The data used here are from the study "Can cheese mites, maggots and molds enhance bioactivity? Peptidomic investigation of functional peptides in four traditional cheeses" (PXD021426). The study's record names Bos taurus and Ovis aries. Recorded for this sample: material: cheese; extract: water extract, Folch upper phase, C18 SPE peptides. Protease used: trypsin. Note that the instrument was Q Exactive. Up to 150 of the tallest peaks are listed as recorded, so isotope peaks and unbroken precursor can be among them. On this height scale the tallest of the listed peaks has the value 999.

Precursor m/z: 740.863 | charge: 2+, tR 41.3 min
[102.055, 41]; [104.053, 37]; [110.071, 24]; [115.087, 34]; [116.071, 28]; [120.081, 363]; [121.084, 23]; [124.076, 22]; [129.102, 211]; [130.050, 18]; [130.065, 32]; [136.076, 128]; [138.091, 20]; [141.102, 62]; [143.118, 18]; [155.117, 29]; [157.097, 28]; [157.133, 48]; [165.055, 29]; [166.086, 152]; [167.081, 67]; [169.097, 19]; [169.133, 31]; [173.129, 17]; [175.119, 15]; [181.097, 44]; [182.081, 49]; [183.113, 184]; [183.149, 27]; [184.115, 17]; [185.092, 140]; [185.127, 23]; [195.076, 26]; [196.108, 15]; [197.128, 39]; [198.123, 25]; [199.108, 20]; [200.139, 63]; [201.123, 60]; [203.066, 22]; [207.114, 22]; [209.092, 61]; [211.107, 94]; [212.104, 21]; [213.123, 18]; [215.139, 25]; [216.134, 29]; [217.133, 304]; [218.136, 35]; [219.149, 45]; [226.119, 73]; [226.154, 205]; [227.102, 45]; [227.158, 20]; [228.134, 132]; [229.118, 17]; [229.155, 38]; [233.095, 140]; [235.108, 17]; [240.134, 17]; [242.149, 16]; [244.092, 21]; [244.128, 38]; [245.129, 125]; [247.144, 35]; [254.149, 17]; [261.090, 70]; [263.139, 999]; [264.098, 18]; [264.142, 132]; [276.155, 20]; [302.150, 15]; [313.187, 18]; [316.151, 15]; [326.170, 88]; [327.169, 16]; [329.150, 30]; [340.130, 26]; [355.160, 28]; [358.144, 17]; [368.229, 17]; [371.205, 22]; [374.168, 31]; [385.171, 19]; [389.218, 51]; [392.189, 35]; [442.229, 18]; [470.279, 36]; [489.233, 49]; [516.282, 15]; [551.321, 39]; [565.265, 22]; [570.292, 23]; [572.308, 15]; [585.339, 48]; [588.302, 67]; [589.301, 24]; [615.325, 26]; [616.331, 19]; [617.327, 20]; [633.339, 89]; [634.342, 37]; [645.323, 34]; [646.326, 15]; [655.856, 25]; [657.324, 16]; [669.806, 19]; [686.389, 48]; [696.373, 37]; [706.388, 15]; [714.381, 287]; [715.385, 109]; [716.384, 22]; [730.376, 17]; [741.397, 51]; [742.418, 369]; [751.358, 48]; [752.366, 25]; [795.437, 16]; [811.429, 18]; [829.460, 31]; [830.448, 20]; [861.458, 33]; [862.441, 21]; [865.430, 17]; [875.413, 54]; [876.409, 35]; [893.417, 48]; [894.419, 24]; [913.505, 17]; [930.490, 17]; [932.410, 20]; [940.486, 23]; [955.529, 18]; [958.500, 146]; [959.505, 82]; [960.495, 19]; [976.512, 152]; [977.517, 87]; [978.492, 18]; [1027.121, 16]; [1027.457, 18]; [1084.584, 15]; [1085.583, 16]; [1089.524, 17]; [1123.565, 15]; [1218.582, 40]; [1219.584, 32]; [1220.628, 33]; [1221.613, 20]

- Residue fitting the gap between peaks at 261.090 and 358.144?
  The gap comes to 97.054. The residue that fits is proline (P), residue mass 97.053.

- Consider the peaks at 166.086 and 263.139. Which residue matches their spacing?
  The residue matching the gap of 97.053 is proline (P), residue mass 97.053.

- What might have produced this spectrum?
  EMPFPKYPVEPF
Est. probability: 99%

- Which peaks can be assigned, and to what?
  a1	102.06
imm(M)	104.05
imm(F)	120.08
imm(F) iso1	121.08
imm(Y)	136.08
y1	166.09
int(PV-CO)	169.13
int(PV)	197.13
int(EP-CO)	199.11
int(VE-CO)	201.12
int(EP-H2O)	209.09
int(VE-H2O)	211.11
int(PK)	226.15
int(EP)	227.10
int(PK) iso1	227.16
int(VE)	229.12
a2	233.10
y2-H2O	245.13
b2	261.09
y2	263.14
y2 iso1	264.14
int(PVE)	326.17
b3-H2O	340.13
b3	358.14
y3-H2O	374.17
int(PKY)	389.22
int(PFPK)	470.28
int(YPVE)	489.23
y5-H2O	570.29
int(PKYPV)	585.34
y5	588.30
y5 iso1	589.30
int(PFPKY)	633.34
int(PFPKY) iso1	634.34
int(PKYPVE)	714.38
int(PKYPVE) iso1	715.39
int(PKYPVE) iso2	716.38
y6	751.36
y6 iso1	752.37
y7-NH3	862.44
a7	865.43
b7-H2O	875.41
b7-H2O iso1	876.41
b7	893.42
b7 iso1	894.42
y8-H2O	958.50
y8-H2O iso1	959.51
y8	976.51
y8 iso1	977.52
b10	1218.58
b10 iso1	1219.58
y10	1220.63

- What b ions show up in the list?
  b2, b3, b7 and b10.